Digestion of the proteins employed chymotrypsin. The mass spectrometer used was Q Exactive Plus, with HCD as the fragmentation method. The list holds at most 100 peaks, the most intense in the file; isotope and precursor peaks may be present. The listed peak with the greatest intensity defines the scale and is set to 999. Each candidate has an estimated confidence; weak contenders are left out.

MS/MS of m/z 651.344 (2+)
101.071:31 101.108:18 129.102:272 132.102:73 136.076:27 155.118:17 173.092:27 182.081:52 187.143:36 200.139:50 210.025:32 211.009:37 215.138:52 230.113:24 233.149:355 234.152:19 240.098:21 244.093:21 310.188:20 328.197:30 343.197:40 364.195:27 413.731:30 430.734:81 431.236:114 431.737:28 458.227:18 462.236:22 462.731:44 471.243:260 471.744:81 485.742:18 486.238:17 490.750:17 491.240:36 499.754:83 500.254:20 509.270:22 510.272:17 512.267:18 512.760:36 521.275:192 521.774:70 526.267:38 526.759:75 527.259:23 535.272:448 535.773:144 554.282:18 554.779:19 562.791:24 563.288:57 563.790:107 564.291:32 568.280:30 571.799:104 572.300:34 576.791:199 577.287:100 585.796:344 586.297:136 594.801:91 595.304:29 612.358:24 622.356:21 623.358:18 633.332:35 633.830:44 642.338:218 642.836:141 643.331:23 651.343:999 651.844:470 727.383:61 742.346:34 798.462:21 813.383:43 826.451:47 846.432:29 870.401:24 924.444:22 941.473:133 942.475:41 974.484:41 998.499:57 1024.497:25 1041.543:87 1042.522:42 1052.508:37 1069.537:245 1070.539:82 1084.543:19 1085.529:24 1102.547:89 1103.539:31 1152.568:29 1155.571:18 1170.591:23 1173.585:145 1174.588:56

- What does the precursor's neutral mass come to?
  Take the m/z, subtract 1.00728, multiply what remains by 2, and you get 1300.673 Da.

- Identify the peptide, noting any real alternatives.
  KAQQRDVDGATL
Reliability: 99%

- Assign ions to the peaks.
  651.343 [precursor(2+)], 651.844 [precursor(2+) 13C], 535.272 [b10(2+)], 233.149 [y2], 585.796 [b11(2+)], 471.243 [b8(2+)], 1069.537 [b10], 642.338 [precursor-H2O(2+)], 576.791 [b11-H2O(2+)], 1173.585 [y11], 535.773 [b10(2+) 13C], 642.836 [precursor-H2O(2+) 13C], 586.297 [b11(2+) 13C], 941.473 [b8], 577.287 [b11-H2O(2+) 13C], 1102.547 [y10], 1041.543 [a10], 499.754 [b9(2+)], 1070.539 [b10 13C], 471.744 [b8(2+) 13C], 526.759 [b10-NH3(2+)], 132.102 [y1], 727.383 [b6], 998.499 [b9], 1174.588 [y11 13C], 215.138 [y2-H2O], 200.139 [b2], 826.451 [b7], 462.731 [b8-NH3(2+)], 942.475 [b8 13C], 974.484 [y9], 343.197 [y4-H2O], 526.267 [b10-H2O(2+)], 1052.508 [b10-NH3], 491.240 [b9-NH3(2+)], 101.071 [imm Q], 413.731 [b7(2+)], 328.197 [b3], 846.432 [y8], 1152.568 [b11-H2O], 173.092 [internal AT], 364.195 [b6(2+)], 230.113 [internal GAT], 612.358 [b5], 1085.529 [y10-NH3], 527.259 [b10-NH3(2+) 13C], 1170.591 [b11], 924.444 [b8-NH3], 462.236 [b8-H2O(2+)], 798.462 [a7], 244.093 [internal DGA], 310.188 [b3-H2O], 500.254 [b9(2+) 13C], 234.152 [y2 13C], 1084.543 [y10-H2O], 458.227 [y5-H2O], 101.108 [a1], 1155.571 [y11-H2O], 490.750 [b9-H2O(2+)]

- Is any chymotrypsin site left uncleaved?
  Count: 0.